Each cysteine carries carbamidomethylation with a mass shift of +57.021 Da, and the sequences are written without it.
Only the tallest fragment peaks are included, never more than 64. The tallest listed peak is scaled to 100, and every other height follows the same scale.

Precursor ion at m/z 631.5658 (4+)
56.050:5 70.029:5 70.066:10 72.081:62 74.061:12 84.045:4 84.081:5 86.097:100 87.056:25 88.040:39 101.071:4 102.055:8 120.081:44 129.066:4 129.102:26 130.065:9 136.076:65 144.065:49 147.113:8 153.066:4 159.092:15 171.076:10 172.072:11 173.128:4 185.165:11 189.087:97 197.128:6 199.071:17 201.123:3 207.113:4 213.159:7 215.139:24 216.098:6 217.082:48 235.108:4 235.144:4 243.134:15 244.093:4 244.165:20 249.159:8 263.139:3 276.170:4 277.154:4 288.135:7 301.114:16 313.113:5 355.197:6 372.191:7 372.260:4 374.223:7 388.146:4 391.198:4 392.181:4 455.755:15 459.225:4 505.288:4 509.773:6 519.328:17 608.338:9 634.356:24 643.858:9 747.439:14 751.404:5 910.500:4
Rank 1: DTNGEWTPEKNELVYLDFKPK (0.99)
Modifications: none; Chemical formula: C115H171N27O37; Calculated monoisotopic mass: 2522.2329 Da; Protein: CND01770-like protein (CNAG_01047, J9VTQ3); Species: Cryptococcus neoformans
Explained peaks:
- 70.066: immonium P
- 72.081: immonium V
- 74.061: y1(2+)
- 84.045: immonium E-H2O
- 84.081: immonium K-NH3
- 86.097: immonium L/I
- 87.056: immonium N
- 88.040: a1
- 102.055: immonium E
- 120.081: immonium F
- 129.102: y1-H2O
- 136.076: immonium Y
- 147.113: y1
- 159.092: immonium W
- 172.072: internal NG
- 185.165: internal LV-CO
- 189.087: a2
- 199.071: b2-H2O
- 213.159: internal LV
- 215.139: internal EL-CO
- 216.098: internal TN
- 217.082: b2
- 235.144: internal VY-CO
- 243.134: internal EL
- 244.093: internal NE
- 244.165: y2
- 249.159: internal YL-CO
- 263.139: internal VY
- 276.170: internal FK
- 277.154: internal YL
- 288.135: internal WT
- 301.114: internal NGE
- 313.113: b3-H2O
- 355.197: internal PEK
- 372.260: y3
- 374.223: y6(2+)
- 388.146: b4
- 391.198: internal DFK
- 392.181: internal YLD
- 455.755: y7(2+)
- 505.288: y8(2+)
- 519.328: y4
- 634.356: y5
- 747.439: y6
- 910.500: y7

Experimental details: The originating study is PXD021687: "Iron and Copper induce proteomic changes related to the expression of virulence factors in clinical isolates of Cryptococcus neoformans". Organism(s): Cryptococcus neoformans VNI. Experimental condition: strain: clinical isolate 2807 (VNI); material: cytoplasmic protein extract of yeast cells; medium: minimal medium. Protease used: trypsin. The instrument used was Q Exactive HF.